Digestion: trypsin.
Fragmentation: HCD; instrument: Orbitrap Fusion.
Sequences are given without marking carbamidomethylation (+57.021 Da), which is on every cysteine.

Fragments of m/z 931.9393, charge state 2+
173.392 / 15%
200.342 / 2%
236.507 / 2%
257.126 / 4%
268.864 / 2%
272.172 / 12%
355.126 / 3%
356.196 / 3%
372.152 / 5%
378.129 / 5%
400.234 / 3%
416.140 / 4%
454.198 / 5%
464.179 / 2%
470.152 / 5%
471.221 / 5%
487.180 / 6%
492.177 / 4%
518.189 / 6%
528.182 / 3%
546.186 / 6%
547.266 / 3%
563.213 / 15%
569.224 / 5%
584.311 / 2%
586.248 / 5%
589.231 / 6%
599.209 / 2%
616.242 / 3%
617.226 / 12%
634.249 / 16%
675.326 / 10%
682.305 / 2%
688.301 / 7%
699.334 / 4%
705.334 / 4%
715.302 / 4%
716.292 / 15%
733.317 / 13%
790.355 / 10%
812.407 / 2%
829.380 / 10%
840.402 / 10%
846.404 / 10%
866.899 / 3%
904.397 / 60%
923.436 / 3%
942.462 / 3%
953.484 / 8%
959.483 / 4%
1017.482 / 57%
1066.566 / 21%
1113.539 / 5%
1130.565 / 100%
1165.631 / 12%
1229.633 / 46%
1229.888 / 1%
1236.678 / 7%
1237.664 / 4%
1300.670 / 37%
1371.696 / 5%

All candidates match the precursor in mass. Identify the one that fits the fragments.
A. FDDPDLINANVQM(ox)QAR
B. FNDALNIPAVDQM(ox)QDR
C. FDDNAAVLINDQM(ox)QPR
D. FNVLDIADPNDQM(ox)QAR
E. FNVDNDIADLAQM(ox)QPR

Candidate C: FDDNAAVLINDQM(ox)QPR. How many b and y ions match? 1 for A, 0 for B, 18 for C, 0 for D and 4 for E.

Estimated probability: 0.99
Annotated peaks:
272.17	y2
400.23	y3
547.27	y4
675.33	y5
790.36	y6
904.40	y7
1017.48	y8
1130.57	y9
1229.63	y10
1300.67	y11
1371.70	y12
378.13	b3
492.18	b4
563.21	b5
634.25	b6
733.32	b7
846.40	b8
959.48	b9
840.40	y7-CH4SO
953.48	y8-CH4SO
1066.57	y9-CH4SO
1113.54	y9-NH3
1165.63	y10-CH4SO
1236.68	y11-CH4SO
546.19	b5-NH3
616.24	b6-H2O
617.23	b6-NH3
715.30	b7-H2O
716.29	b7-NH3
829.38	b8-NH3
942.46	b9-NH3
464.18	a4
923.44	parent-NH3++
257.13	internal NAA
356.20	internal NAAV
372.15	internal DNAA
416.14	internal DDNA
471.22	internal INDQ